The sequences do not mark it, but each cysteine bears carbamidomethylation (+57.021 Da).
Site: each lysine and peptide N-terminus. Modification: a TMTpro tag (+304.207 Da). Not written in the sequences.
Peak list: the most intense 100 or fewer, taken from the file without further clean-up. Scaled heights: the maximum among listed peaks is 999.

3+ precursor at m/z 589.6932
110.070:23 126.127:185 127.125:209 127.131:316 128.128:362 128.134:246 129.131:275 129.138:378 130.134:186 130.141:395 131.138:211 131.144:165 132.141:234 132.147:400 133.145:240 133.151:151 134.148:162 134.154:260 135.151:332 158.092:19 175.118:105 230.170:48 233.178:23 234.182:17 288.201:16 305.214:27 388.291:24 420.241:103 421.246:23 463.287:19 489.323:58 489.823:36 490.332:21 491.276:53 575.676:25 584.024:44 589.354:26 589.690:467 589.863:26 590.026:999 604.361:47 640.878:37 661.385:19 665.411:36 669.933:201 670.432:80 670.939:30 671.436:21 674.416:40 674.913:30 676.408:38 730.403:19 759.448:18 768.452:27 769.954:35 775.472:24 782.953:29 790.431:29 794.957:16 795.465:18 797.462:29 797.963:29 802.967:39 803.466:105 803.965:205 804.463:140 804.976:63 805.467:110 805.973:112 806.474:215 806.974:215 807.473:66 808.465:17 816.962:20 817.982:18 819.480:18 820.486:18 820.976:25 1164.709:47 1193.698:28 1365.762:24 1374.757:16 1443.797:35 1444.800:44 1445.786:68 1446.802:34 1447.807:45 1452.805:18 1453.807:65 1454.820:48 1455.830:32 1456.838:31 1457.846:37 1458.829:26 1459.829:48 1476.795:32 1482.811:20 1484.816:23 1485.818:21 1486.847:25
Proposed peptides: {"DAIGEGKVTLR": "confident, 99%"}
PTMs: only the fixed ones
Precursor error: +1.7 ppm
Explained intensity: 59%
Bonds covered: 7 of 10
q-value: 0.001
Protein: Myelin-oligodendrocyte glycoprotein (MOG, Q16653)
Position in protein: 103-113
Order not fixed by the main ion series: G6-T9
Peak annotations:
- reporter, 126.13
- reporter, 127.13
- reporter, 127.13
- reporter, 128.13
- reporter, 128.13
- reporter, 129.13
- reporter, 129.14
- reporter, 130.13
- reporter, 130.14
- reporter, 131.14
- reporter, 131.14
- reporter, 132.14
- reporter, 132.15
- reporter, 133.15
- reporter, 133.15
- reporter, 134.15
- reporter, 134.15
- reporter, 135.15
- y1-NH3+, 158.09
- y1+, 175.12
- y2+, 288.20
- cleaved tag, 305.21
- b1+, 420.24
- b1+ 13C, 421.25
- a2+, 463.29
- y6++, 489.32
- y6++ 13C, 489.82
- b2+, 491.28
- precursor-NH3+++, 584.02
- precursor+++, 589.69
- b3+, 604.36
- b4+, 661.39
- y10-H2O++, 665.41
- y10++, 674.42
- y10++ 13C, 674.91
- b5+, 790.43

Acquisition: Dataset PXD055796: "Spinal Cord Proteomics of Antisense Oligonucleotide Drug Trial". The sample originates from Homo sapiens. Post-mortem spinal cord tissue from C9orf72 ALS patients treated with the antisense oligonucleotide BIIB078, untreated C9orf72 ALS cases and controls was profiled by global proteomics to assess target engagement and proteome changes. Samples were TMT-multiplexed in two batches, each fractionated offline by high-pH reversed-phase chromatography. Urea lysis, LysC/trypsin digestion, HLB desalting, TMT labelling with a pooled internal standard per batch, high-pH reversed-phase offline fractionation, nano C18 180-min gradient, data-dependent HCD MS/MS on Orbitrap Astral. Recorded for this sample: run type: fraction series; material: spinal cord tissue; extract: high-pH reversed-phase peptide fraction; fraction: 86. Proteolysis was carried out with trypsin. The mass spectrometer used was Orbitrap Astral, with HCD as the fragmentation method.